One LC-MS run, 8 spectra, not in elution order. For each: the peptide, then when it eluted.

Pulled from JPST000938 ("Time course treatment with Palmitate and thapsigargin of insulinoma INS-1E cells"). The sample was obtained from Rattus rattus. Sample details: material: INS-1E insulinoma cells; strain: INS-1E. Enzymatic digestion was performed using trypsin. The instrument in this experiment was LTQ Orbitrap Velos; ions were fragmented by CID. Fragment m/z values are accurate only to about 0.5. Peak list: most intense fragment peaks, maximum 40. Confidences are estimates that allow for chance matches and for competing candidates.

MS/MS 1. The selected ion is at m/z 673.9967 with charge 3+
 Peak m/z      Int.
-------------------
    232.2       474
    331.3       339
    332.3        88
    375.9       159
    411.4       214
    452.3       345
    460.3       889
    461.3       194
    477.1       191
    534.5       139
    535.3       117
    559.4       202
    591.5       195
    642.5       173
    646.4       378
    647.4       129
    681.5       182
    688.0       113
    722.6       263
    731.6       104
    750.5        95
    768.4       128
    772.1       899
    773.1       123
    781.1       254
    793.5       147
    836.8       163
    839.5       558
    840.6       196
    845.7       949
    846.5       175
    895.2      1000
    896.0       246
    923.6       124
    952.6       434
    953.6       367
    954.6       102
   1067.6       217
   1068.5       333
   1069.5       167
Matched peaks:
y2 +GR 232.2
y3 +V 331.3
y4 +E 460.3
y5 +V 559.4
y6 +S 646.4
y7 +M[Oxidation] 793.5
y9 +DC[Carbamidomethyl] 1068.5
y10^2+ +L 591.5
b1 +[iTRAQ8plex]-F 452.3
b3 +TQ 681.5
b4 +S 768.4
b5 +A 839.5
b6 +L 952.6
b7 +D 1067.6
b7^2+ 534.5
b9^2+ +C[Carbamidomethyl]M[Oxidation] 688.0
b10^2+ +S 731.6
b11^2+ +V 781.1
b12^2+ +E 845.7
b13^2+ +V 895.2
b14^2+ +G 923.6
b4-18 750.5
b10-18^2+ 722.6
b11-18^2+ 772.1
y8^2+ or b6^2+ 477.1
y4 13C 461.3
y6 13C 647.4
b5 13C 840.6
y9 13C 1069.5
Best match: [iTRAQ8plex]-FTQSALDC[Carbamidomethyl]M[Oxidation]SVEVGR (confidence 0.99)
Recorded at 58.3 min

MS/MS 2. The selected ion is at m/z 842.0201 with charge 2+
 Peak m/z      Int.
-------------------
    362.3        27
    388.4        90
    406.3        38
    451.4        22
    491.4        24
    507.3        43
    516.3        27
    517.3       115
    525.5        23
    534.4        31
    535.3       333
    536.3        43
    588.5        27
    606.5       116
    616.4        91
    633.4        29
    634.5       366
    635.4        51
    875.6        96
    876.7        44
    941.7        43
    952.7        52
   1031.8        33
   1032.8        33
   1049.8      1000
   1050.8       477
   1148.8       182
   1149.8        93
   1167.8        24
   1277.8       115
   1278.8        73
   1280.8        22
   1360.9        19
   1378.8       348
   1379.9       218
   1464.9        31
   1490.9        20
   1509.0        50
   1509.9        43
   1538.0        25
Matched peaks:
y8 952.7
y9 +P 1049.8
y9^2+ 525.5
y10 +V 1148.8
y11 +E 1277.8
b1 +[iTRAQ8plex]-T 406.3
b2 +E 535.3
b3 +V 634.5
b6 +PPL 941.7
b8 +LL 1167.8
b9 +I 1280.8
b11 +LD 1509.0
y9-18 1031.8
y9-17 1032.8
b2-18 517.3
b3-18 616.4
b11-18 1490.9
a2 507.3
a3 606.5
b2 13C 536.3
b3 13C 635.4
y9 13C 1050.8
y11 13C 1278.8
b11 13C 1509.9
Best match: [iTRAQ8plex]-TEVPPLLLILDR (confidence 0.99)
Recorded at 89.2 min

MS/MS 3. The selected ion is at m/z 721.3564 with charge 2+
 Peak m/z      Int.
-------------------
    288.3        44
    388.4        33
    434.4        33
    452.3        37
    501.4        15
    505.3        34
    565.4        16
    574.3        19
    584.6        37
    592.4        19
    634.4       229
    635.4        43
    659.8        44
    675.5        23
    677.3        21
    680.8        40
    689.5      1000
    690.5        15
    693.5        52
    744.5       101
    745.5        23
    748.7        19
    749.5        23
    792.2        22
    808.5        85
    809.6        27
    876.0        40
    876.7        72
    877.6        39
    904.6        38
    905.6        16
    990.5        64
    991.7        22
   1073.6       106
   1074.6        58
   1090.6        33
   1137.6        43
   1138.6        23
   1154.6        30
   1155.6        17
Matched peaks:
y2 +LR 288.3
y5 +GC[Carbamidomethyl]E 634.4
y6 +D 749.5
y8 +LQ 990.5
b1 +[iTRAQ8plex]-M[Oxidation] 452.3
b2 +L 565.4
b3 +Q 693.5
b4 +D 808.5
b7 +GC[Carbamidomethyl]E 1154.6
b3-18 675.5
b7-17 1137.6
y5 13C 635.4
b4 13C 809.6
y8 13C 991.7
b7-17 13C 1138.6
b7 13C 1155.6
Best match: [iTRAQ8plex]-M[Oxidation]LQDGC[Carbamidomethyl]ELR (confidence 0.99)
Recorded at 31.5 min

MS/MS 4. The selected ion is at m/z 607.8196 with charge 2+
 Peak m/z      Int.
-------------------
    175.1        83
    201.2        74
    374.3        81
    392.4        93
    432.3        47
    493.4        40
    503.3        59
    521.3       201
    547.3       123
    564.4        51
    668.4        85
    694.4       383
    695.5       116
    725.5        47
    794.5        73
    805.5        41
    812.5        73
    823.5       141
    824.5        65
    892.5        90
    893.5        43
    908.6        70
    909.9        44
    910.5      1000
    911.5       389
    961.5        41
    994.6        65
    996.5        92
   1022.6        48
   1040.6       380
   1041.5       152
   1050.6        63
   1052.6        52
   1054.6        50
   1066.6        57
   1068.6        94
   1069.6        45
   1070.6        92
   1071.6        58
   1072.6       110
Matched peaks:
y1 +R 175.1
y5 547.3
y6 +F 694.4
y7 +E 823.5
b1 +[iTRAQ8plex]-S 392.4
b2 +E 521.3
b3 +F 668.4
b4 +G 725.5
b5 +S 812.5
b7 +LD 1040.6
y7-18 805.5
b2-18 503.3
b5-18 794.5
b7-18 1022.6
a2 493.4
y6 13C 695.5
y7 13C 824.5
b7 13C 1041.5
Best match: [iTRAQ8plex]-SEFGSLDR (confidence 0.99)
Recorded at 42.4 min

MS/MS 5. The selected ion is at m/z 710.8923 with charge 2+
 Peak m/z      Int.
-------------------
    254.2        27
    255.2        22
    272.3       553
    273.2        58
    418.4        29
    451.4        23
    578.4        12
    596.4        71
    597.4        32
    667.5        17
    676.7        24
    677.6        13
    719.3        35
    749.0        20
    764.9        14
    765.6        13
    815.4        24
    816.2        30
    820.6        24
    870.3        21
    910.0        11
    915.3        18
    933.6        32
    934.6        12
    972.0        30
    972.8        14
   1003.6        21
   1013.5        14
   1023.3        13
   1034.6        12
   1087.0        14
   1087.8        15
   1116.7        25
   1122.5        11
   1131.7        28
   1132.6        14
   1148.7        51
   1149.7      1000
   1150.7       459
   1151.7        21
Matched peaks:
y2 +PR 272.3
y8 1003.6
b1 +[iTRAQ8plex]-L 418.4
b2 +C[Carbamidomethyl] 578.4
b4 +EL 820.6
b5 +L 933.6
b7 +TD 1149.7
y2-18 254.2
b7-18 1131.7
b5 13C 934.6
b7-18 13C 1132.6
b7 13C 1150.7
Best match: [iTRAQ8plex]-LC[Carbamidomethyl]ELLTDPR (confidence 0.95)
Recorded at 71.5 min

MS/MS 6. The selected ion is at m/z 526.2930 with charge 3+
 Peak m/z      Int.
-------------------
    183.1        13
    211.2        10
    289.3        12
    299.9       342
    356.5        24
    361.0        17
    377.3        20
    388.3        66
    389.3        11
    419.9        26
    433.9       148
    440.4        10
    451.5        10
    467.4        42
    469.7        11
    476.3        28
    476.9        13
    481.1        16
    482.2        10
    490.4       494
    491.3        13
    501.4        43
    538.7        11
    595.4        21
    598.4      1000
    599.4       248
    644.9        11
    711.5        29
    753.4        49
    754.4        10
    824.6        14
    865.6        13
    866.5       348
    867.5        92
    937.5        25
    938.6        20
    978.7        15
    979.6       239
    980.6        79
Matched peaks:
y3 +VNR 388.3
y4 +L 501.4
y5 +P 598.4
y5^2+ 299.9
y6 +I 711.5
y6^2+ 356.5
y7 +L 824.6
b4 753.4
b5 +L 866.5
b5^2+ 433.9
b6 +I 979.6
b6^2+ 490.4
b8^2+ +PL 595.4
y3 13C 389.3
y5 13C 599.4
b4 13C 754.4
b5 13C 867.5
b6 13C 980.6
Best match: [iTRAQ8plex]-GM[Oxidation]EDLIPLVNR (confidence 0.99)
Recorded at 63.4 min

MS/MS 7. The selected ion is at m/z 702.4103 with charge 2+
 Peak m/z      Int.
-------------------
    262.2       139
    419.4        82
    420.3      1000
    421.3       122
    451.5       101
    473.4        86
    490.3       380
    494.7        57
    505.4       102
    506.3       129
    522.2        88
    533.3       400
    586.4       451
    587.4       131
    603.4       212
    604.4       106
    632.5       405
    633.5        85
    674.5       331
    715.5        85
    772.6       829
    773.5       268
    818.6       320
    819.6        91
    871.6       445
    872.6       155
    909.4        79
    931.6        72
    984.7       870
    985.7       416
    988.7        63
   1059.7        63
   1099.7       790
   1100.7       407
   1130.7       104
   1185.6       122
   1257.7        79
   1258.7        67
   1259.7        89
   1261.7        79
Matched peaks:
y5 473.4
y6 +L 586.4
y7 +E 715.5
y8 +G 772.6
y9 +V 871.6
y10 +L 984.7
b1 +[iTRAQ8plex]-D 420.3
b2 +L 533.3
b3 +V 632.5
b5 +GE 818.6
b6 +L 931.6
b7 +G 988.7
b8 +A 1059.7
b9 +A 1130.7
a2 505.4
b1 13C 421.3
y6 13C 587.4
b3 13C 633.5
y8 13C 773.5
b5 13C 819.6
y9 13C 872.6
y10 13C 985.7
Best match: [iTRAQ8plex]-DLVGELGAAVR (confidence 0.99)
Recorded at 67.3 min

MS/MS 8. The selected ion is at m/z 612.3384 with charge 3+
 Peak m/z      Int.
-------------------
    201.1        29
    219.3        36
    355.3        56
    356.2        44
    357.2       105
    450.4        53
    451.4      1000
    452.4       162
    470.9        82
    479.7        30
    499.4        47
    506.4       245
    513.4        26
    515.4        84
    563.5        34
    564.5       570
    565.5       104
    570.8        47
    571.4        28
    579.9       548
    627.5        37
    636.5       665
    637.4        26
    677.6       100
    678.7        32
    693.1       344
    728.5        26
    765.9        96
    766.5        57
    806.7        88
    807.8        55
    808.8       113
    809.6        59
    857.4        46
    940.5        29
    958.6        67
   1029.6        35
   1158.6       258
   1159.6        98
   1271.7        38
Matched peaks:
y1 +K[iTRAQ8plex] 451.4
y2 +L 564.5
y3 +L 677.6
y4 +E 806.7
b3 +[iTRAQ8plex]-M[Oxidation]FE 728.5
b4 +E 857.4
b5 +T 958.6
b5^2+ 479.7
b6 +A 1029.6
b6^2+ 515.4
b7 +E 1158.6
b7^2+ 579.9
b8 +L 1271.7
b8^2+ 636.5
b9^2+ +L 693.1
b5-18 940.5
b5-18^2+ 470.9
b6-18^2+ 506.4
b7-18^2+ 570.8
b8-18^2+ 627.5
a2 571.4
y2 13C 565.5
y3 13C 678.7
y4 13C 807.8
b7 13C 1159.6
Best match: [iTRAQ8plex]-M[Oxidation]FEETAELLK[iTRAQ8plex] (confidence 0.99)
Recorded at 66.5 min